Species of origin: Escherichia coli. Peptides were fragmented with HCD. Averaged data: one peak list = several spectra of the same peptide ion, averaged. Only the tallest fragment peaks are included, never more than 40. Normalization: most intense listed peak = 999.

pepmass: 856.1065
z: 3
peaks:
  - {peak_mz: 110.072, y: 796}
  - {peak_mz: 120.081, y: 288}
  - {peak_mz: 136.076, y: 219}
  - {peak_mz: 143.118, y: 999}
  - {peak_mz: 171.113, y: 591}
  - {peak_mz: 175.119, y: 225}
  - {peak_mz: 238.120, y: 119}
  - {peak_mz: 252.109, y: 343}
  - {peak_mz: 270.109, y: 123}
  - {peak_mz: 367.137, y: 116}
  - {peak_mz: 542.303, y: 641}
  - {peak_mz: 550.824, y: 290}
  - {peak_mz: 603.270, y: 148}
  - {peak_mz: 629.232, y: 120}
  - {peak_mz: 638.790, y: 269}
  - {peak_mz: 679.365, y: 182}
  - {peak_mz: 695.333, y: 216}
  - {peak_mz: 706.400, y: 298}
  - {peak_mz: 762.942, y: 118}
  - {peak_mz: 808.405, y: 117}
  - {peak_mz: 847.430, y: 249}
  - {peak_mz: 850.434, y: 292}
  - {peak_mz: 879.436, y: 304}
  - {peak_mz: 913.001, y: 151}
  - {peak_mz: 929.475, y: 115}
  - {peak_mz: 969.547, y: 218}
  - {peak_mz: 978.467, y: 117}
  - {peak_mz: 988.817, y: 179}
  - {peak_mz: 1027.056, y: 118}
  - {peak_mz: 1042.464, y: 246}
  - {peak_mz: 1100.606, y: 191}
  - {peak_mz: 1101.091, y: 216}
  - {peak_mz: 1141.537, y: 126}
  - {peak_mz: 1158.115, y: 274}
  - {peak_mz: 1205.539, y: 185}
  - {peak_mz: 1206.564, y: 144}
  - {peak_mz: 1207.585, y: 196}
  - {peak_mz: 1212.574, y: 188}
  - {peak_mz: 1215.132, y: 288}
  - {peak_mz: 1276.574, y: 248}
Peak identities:
- 110.072: H immonium
- 252.109: b2
- 706.400: y12^2
- 850.434: precursor-NH3^3
- 550.824: y9^2
- 1215.132: y20^2
- 120.081: F immonium
- 1158.115: y19^2
- 175.119: y1
- 969.547: y16^2
- 913.001: y15^2
- 629.232: b5
- 1027.056: y17^2
- 762.942: y13^2
- 367.137: b3
Proposed peptide: HNDFDLNWIPVDSIERIEVVR
P(correct): 0.99
Modifications: none
Elemental formula: C115H176N32O35
Calculated monoisotopic mass: 2565.2976 Da
Share of listed intensity explained: 38%
Cleavages seen: 10 of 20
Organism: Escherichia coli
Order not shown by the fragments: N7-W8, P10-D12, S13-V20